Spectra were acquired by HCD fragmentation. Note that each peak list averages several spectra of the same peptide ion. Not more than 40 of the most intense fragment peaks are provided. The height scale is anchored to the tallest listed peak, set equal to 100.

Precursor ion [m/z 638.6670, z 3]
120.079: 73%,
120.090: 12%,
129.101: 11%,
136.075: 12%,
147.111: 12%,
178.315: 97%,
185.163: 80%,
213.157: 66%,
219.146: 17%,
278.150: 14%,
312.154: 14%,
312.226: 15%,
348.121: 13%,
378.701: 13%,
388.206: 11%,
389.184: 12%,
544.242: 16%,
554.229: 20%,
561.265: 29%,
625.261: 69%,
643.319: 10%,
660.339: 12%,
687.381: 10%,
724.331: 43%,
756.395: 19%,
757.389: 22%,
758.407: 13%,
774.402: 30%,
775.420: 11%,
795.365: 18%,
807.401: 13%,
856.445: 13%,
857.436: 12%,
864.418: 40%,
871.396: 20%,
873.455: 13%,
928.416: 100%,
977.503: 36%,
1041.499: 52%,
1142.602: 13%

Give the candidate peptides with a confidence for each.
IVVFNNSVLGFVAM[Oxidation]EMK
Match confidence: confident

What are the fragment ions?
147.11,y1+
278.15,y2+
554.23,y4+
625.26,y5+
724.33,y6+
871.40,y7+
928.42,y8+
1041.50,y9+
213.16,b2+
312.23,b3+
687.38,b6+
774.40,b7+
129.10,y1-H2O+
389.18,y3-H2O+
561.27,y5-CH4SO+
660.34,y6-CH4SO+
807.40,y7-CH4SO+
864.42,y8-CH4SO+
977.50,y9-CH4SO+
756.40,b7-H2O+
856.45,b8-NH3+
185.16,a2+
348.12,int AM[Oxidation]E
120.08,imm F
857.44,b8-NH3+ isotope

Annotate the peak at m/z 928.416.
The peak at m/z 928.416 comes from y8+, that is, the last 8 residues (GFVAMEMK), charge 1+.

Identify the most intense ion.
The identity of the m/z 928.416 peak is y8+: the last 8 residues (GFVAMEMK), charge 1+.